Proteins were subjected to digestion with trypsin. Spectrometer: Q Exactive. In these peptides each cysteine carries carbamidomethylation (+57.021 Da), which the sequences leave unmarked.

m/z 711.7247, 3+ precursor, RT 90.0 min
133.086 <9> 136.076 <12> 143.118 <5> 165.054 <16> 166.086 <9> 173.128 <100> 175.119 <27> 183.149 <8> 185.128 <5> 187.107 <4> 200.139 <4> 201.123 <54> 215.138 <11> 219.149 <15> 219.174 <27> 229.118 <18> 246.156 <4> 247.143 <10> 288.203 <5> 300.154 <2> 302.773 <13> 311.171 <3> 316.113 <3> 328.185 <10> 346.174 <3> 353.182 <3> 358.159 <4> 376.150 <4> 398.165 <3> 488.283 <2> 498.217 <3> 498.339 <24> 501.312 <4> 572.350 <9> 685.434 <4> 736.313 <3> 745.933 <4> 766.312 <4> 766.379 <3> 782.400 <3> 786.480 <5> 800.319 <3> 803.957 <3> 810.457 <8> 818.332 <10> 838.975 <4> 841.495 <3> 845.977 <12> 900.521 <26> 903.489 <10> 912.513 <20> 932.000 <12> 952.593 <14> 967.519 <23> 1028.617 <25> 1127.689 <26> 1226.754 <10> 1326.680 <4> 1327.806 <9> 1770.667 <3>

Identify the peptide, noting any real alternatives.
1. SLAGNAEYTVVKNTLAAIAAR (secure)

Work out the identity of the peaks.
y1 = 175.119, y2 = 246.156, y5 = 501.312, y6 = 572.350, y7 = 685.434, y8 = 786.480, y9 = 900.521, y10 = 1028.617, y11 = 1127.689, y12 = 1226.754, y13 = 1327.806, y14++ = 745.933, y15++ = 810.457, y16++ = 845.977, b2 = 201.123, b4-H2O = 311.171, a2 = 173.128, int. LA = 185.128, int. TL = 215.138, imm Y = 136.076

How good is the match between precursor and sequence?
Calculation gives m/z 711.7269, hence an error of -3.1 ppm.

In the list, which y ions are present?
y1, y2, y5, y6, y7, y8, y9, y10, y11, y12, y13, y14, y15 and y16.

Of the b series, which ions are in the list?
b2.